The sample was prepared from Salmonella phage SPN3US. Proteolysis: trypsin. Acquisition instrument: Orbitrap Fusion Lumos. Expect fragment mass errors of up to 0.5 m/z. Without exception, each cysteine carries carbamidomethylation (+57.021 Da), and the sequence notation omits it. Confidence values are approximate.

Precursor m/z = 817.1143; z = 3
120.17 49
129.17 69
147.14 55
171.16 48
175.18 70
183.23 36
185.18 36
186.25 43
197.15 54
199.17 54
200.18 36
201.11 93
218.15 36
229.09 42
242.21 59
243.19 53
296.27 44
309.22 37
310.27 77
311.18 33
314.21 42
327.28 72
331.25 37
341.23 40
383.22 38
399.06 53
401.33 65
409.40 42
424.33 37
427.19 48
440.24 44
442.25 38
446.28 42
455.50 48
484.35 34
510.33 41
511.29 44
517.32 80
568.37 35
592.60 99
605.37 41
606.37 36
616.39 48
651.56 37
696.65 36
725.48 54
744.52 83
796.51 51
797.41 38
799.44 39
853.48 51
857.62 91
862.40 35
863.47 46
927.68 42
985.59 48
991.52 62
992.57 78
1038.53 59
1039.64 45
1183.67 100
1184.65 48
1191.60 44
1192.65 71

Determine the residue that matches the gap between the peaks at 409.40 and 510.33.
Gap of 100.93 observed, consistent with residue mass 101.05 for threonine (T).

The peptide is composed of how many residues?
25 residues.

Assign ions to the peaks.
y1 +K 147.14
y2 +A 218.15
y3 +L 331.25
y4 +D 446.28
y5 +A 517.32
y6 +V 616.39
y7 +Q 744.52
y8 +I 857.62
y9 +Q 985.59
y11 +PT 1183.67
b2 +VP 197.15
b3 +L 310.27
b4 +V 409.40
b5 +T 510.33
b8 +TGG 725.48
b9 +A 796.51
b12 +GGQ 1038.53
y1-H2O 129.17
b10 or b18^2+ 853.48
b12 isotope 1039.64
y11 isotope 1184.65

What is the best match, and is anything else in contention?
VPLVTTGGAGGQIDPTQIQVADLAK
Match probability: 98%

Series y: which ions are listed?
y1, y2, y3, y4, y5, y6, y7, y8, y9 and y11.

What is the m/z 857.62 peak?
m/z 857.62: y8, the last 8 residues (IQVADLAK), charge 1+.

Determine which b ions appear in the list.
b2, b3, b4, b5, b8, b9 and b12.